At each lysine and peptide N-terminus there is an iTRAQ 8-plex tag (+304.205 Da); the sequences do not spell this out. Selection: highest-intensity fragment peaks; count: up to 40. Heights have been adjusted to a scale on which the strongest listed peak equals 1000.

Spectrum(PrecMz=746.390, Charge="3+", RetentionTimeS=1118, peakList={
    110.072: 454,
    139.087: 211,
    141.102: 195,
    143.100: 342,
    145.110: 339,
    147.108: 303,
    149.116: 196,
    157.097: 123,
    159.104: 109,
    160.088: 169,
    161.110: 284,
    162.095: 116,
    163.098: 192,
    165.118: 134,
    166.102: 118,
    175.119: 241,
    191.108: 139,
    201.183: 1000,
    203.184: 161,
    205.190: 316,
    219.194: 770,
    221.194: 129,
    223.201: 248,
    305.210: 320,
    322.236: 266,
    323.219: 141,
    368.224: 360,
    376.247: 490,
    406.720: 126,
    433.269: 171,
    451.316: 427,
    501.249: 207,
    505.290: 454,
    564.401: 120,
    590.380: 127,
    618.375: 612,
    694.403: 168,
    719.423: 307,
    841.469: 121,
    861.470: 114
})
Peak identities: y1 = 451.316, y4 = 694.403, y5 = 841.469, b1 = 433.269, imm. H = 110.072, tag ion = 305.210
Top hit: QGEELVANNHFGADK
Estimated confidence: 0.90
Modified residues: only the fixed ones
Calculated monoisotopic mass: 2236.1698 Da
Share of listed intensity explained: 15%
Cleavages seen: 4 of 14
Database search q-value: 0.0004
From protein: Spectrin beta chain (A0A3Q1EEU2)
Residues whose order the peaks leave open: G2-H10, G12-D14

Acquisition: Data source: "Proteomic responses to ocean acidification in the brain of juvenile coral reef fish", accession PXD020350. The sample analysed here came from Acanthochromis polyacanthus. Digested with trypsin. Note that the instrument was Q Exactive HF.